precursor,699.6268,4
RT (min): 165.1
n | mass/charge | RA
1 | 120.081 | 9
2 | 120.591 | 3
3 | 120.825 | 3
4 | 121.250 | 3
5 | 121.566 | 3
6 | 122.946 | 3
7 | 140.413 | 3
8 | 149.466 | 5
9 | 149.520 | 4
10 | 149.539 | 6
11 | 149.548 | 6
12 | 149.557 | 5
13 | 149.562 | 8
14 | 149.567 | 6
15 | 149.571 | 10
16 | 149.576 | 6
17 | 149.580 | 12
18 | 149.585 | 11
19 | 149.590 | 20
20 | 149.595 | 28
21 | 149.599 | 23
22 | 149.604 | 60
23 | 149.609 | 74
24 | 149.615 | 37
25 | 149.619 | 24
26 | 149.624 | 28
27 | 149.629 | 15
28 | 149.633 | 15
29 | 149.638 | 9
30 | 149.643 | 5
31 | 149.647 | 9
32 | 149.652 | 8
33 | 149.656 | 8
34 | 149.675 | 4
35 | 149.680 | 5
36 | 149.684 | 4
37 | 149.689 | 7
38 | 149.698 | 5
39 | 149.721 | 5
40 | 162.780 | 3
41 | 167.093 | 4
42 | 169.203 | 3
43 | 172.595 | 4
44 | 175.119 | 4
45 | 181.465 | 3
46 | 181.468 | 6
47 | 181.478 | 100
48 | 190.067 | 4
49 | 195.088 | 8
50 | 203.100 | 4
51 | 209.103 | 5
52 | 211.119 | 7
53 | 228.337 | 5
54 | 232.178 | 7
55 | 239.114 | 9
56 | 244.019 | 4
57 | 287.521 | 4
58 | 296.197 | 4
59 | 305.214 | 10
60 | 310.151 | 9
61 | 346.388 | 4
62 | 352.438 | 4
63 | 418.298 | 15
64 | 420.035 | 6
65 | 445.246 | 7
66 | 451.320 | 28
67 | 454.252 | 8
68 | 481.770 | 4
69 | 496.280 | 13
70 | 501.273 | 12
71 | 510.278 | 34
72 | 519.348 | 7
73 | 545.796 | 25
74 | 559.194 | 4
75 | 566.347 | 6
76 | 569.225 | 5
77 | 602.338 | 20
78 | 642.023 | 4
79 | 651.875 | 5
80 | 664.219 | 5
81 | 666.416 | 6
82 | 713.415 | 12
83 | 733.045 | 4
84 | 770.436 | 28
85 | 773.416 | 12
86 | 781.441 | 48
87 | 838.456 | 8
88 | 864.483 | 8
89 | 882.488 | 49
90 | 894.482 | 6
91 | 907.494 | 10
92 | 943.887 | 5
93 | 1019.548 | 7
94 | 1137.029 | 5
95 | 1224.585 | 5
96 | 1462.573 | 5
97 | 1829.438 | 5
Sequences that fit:
#1 [+304.2071]-LTFDTHALVQDLETHGFDK[+304.2071] [99%]
Mods: a TMTpro tag on the N-terminus and a TMTpro tag on K19 | Elemental formula: C114[13C]14H197N27[15N]4O38 | Calculated monoisotopic mass: 2794.4787 Da | Explained intensity: 33% | Observed mass: 2794.478 Da | Order not fixed by the main ion series: Q10-D11, L12-E13
Ions assigned: 120.081 immonium F, 305.214 cleaved tag, 310.151 int(THA), 418.298 b1, 445.246 y5-H2O 2+, 451.320 y1, 454.252 y5 2+, 501.273 b6-H2O 2+, 510.278 b6 2+, 519.348 b2, 545.796 b7 2+, 566.347 y2, 602.338 b8 2+, 651.875 b9 2+, 666.416 b3, 713.415 y3, 770.436 y4, 773.416 b11 2+, 781.441 b4, 864.483 b5-H2O, 882.488 b5, 894.482 b13 2+, 907.494 y5, 1019.548 b6

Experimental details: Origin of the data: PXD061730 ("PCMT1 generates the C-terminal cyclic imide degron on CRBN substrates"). The study covers Homo sapiens and Mus musculus. The study tests whether the enzyme PCMT1 forms the C-terminal cyclic imide degron recognised by cereblon (CRBN), and how PCMT1 and CRBN regulate substrates such as GLUL and PPA1. The deposited runs are high-pH fractions of one TMT-multiplexed proteome of hippocampus from wild-type and Crbn knockout mice, with 4 mice per genotype. Conditions of this sample: run type: fraction series; material: hippocampus; tmt channels: wild type and Crbn knockout mice (4 each); fraction: 14. Protease used: trypsin. Recorded with HCD fragmentation (instrument: Orbitrap Eclipse).